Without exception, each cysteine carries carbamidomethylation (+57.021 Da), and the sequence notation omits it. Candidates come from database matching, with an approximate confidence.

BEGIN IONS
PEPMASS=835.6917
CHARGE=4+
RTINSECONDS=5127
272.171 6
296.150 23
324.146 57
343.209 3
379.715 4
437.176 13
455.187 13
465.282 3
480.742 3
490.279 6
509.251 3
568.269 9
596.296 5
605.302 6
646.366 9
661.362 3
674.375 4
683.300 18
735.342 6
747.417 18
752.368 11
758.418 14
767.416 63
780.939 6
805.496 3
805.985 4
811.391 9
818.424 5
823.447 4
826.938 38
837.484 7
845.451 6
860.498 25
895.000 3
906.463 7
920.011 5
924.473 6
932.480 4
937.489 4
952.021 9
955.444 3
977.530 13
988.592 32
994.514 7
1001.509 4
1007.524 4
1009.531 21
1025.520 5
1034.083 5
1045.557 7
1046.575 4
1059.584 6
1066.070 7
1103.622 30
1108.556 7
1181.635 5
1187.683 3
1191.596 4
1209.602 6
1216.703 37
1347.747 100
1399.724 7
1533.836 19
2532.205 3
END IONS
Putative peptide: IITHPNFNGNTLDNDIM[Oxidation]LIK[Methyl]LSSPATLNSR
Probability: 0.85
Chemical formula: C145H239N41O47S
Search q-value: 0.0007
Observed mass: 3338.738 Da
Peaks accounted for:
379.715	y7²⁺
465.282	b4
596.296	b11-H2O²⁺
605.302	b11²⁺
661.362	y6
758.418	y7
780.939	y14²⁺
823.447	b7
837.484	y15²⁺
845.451	y8
895.000	y16²⁺
932.480	y9
937.489	b8
952.021	y17²⁺
955.444	b17-NH3²⁺
977.530	y18-CH4SO²⁺
994.514	b9
1009.531	y18²⁺
1034.083	y19-CH4SO²⁺
1045.557	y10
1066.070	y19²⁺
1108.556	b10
1187.683	y11
1191.596	b11-H2O
1209.602	b11

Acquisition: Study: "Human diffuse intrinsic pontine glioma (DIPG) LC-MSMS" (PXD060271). Species: Homo sapiens. Peptides were produced with trypsin as the protease. Instrument: Q Exactive HF, HCD.